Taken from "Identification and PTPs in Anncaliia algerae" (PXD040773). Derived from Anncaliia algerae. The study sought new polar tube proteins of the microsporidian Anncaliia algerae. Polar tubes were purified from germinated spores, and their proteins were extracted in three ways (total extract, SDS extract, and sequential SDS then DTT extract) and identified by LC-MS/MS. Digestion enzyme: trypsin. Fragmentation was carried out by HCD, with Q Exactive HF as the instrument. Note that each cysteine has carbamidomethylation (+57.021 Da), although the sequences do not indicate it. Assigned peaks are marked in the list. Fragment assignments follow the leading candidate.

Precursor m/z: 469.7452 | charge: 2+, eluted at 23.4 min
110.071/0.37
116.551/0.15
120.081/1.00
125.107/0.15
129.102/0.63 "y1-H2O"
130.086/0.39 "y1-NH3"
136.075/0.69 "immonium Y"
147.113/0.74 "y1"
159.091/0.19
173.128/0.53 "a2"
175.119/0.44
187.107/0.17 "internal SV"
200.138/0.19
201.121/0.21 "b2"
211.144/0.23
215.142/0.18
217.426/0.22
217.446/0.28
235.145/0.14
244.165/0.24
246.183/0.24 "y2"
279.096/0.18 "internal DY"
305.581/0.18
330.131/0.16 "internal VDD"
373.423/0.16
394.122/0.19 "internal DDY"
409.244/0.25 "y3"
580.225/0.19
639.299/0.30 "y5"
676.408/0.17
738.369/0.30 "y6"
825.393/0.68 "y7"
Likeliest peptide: LSVDDYVK (almost certain, 99%)
Modifications: none
Mass error: +0.2 ppm
Bonds covered: 6 of 7
Protein match: Uncharacterized protein (H312_00287, A0A059F5J5)
Measured neutral mass: 937.476 Da